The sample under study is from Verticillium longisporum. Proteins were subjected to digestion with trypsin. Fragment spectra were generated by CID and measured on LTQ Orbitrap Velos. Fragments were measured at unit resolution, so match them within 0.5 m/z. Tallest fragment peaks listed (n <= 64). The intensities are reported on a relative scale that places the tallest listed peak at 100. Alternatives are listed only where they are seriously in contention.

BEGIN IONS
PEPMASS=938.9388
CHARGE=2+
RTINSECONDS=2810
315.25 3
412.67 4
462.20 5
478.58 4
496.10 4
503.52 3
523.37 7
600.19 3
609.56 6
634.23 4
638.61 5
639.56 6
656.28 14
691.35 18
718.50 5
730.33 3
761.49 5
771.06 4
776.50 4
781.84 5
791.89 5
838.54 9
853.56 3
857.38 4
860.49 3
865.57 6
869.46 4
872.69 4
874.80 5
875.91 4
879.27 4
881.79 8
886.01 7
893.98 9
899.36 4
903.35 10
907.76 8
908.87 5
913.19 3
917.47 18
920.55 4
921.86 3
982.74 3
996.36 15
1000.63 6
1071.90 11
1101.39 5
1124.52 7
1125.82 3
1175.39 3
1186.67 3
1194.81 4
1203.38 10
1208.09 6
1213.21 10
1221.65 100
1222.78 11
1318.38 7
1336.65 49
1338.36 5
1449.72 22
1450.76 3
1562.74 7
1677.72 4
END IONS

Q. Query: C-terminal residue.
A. Arginine (R).

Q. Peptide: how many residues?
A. A total of 18 residues.

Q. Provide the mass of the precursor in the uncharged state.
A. 1875.863 Da; that is (m/z − 1.00728) times 2.

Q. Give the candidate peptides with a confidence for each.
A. NSILLDPQTGFGGDGDDR
Confidence: almost certain
Next best: -

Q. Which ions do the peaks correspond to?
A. b3+ = 315.25, y4+ = 462.20, b5-H2O+ = 523.37, y6+ = 634.23, b6-H2O+ = 638.61, b6-NH3+ = 639.56, b6+ = 656.28, y7+ = 691.35, y8+ or y16++ = 838.54, a8+ = 853.56, b8+ or y17++ = 881.79, b9+ = 982.74, y10+ = 996.36, y11+ = 1124.52, b11+ = 1186.67, y12+ = 1221.65, y12+ isotope = 1222.78, y13+ = 1336.65, y14+ = 1449.72, y14+ isotope = 1450.76, y15+ = 1562.74

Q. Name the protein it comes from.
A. Tyrosinase copper-binding domain-containing protein (BN1723_012874, A0A0G4LMV7), residues 133 to 150 (other genes whose proteins hold it: 1).